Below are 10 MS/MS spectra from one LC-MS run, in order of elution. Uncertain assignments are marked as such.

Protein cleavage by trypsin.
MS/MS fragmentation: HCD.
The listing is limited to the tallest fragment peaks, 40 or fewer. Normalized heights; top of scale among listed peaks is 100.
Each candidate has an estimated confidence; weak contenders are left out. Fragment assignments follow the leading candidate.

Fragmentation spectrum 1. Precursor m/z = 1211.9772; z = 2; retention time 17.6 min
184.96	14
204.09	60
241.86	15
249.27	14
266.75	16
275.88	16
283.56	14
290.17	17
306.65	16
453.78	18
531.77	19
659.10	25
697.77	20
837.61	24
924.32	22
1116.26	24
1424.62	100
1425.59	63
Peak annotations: 1425.59 = y11
Sequence: C[Carbamidomethyl]DPATGVC[Carbamidomethyl]HC[Carbamidomethyl]EPGWWSSTC[Carbamidomethyl]R, 40%
Observed mass: 2421.940 Da

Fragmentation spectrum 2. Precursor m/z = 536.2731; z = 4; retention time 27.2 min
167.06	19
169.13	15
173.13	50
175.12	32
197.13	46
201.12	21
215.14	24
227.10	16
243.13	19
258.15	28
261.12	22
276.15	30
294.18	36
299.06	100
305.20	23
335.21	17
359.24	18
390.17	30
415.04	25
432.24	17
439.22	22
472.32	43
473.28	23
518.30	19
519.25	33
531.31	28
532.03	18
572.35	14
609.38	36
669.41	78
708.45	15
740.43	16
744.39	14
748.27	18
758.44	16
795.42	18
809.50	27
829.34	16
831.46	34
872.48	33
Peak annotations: nothing assigned
Sequence: none found
Observed mass: 2141.063 Da
A peptide near this m/z would explain some peaks: QIQEHEQNTPETVHLIAR (4+), giving 175.12 = y1 | 359.24 = y3 | 472.32 = y4 | 609.38 = y5 | 708.45 = y6 | 809.50 = y7

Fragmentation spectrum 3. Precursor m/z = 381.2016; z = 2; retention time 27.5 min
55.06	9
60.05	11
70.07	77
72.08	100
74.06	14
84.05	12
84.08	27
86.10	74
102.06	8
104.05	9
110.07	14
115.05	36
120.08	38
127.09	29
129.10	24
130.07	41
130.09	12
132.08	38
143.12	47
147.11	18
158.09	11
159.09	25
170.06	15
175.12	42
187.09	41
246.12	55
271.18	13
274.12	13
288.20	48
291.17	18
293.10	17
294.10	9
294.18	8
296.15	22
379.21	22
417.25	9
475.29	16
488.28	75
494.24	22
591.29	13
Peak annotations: 175.12 = y1 +R | 379.21 = y3 +GF | 494.24 = y4 +D | 591.29 = y5 +P | 296.15 = y5 2+ | 158.09 = y1-NH3 | 143.12 = a2 | 70.07 = P immonium | 86.10 = L/I immonium | 120.08 = F immonium
Sequence: GIPDGFR, 40%; alternatively EAMAALR, 10%; alternatively EAMAAIR, 10%
Observed mass: 760.389 Da

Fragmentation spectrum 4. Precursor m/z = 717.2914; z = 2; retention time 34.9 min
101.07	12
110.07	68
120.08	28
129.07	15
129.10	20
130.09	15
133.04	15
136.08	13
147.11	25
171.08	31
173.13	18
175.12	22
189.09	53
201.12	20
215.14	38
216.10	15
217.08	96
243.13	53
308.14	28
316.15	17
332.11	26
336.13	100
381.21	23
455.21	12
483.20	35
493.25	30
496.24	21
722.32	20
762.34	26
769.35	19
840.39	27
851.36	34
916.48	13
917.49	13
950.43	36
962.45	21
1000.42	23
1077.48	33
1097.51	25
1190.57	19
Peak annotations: nothing assigned
Sequence: no reliable match
Observed mass: 1432.568 Da

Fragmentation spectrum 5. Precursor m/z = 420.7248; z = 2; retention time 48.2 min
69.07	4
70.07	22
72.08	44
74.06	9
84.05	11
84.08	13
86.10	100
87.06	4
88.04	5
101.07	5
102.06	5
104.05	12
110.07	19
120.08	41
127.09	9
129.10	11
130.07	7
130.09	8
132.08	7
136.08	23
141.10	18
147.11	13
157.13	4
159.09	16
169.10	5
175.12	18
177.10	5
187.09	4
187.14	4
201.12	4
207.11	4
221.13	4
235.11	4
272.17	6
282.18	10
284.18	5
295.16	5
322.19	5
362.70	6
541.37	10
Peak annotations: nothing assigned
Sequence: no reliable match
Observed mass: 839.435 Da

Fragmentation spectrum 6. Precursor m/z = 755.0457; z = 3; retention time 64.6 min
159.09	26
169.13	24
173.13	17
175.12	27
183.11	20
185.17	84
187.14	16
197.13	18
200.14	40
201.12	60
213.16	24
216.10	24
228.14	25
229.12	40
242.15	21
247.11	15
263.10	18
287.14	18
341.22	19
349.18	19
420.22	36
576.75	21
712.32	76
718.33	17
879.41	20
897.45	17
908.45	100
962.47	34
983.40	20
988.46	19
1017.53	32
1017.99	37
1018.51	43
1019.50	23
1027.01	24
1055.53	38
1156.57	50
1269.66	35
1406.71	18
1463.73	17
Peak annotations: nothing assigned
Sequence: not identified
Observed mass: 2262.115 Da

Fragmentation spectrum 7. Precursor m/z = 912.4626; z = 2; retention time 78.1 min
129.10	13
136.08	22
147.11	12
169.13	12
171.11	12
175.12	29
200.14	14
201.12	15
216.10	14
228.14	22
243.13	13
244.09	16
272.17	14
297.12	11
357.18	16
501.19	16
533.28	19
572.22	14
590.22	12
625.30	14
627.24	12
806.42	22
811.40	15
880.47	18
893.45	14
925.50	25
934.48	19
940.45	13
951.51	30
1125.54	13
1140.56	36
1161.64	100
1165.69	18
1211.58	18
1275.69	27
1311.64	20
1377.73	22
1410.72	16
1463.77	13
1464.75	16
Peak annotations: nothing assigned
Sequence: no peptide assigned
Observed mass: 1822.911 Da
A peptide near this m/z would explain some peaks: GNSTSTNPIASIFAWTR (2+), giving 175.12 = y1 | 533.28 = y4 | 880.47 = y7 | 1161.64 = y10 | 1275.69 = y11 | 1463.77 = y13

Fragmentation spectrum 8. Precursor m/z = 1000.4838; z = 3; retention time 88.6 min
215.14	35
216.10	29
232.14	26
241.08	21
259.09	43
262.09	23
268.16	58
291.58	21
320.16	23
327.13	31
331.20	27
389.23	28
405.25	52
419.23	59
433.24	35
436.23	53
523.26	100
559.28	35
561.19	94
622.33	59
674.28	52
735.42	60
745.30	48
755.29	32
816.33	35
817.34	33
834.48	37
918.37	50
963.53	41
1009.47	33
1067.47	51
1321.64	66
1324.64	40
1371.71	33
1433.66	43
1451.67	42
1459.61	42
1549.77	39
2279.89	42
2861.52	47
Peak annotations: nothing assigned
Sequence: unassigned
Observed mass: 2998.430 Da

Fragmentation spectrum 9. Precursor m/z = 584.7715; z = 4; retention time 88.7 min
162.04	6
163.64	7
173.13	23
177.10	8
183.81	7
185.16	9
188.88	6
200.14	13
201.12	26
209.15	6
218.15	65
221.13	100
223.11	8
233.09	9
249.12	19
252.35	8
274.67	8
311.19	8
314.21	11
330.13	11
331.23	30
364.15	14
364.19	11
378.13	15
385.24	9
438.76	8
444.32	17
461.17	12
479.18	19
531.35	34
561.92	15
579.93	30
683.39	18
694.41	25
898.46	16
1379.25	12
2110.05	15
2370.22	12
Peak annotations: nothing assigned
Sequence: not identified
Observed mass: 2335.057 Da

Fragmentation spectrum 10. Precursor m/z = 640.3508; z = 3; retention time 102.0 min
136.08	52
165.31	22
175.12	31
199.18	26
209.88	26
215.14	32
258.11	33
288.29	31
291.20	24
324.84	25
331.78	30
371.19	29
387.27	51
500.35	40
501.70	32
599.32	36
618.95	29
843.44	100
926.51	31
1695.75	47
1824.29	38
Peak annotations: nothing assigned
Sequence: none found
Observed mass: 1918.031 Da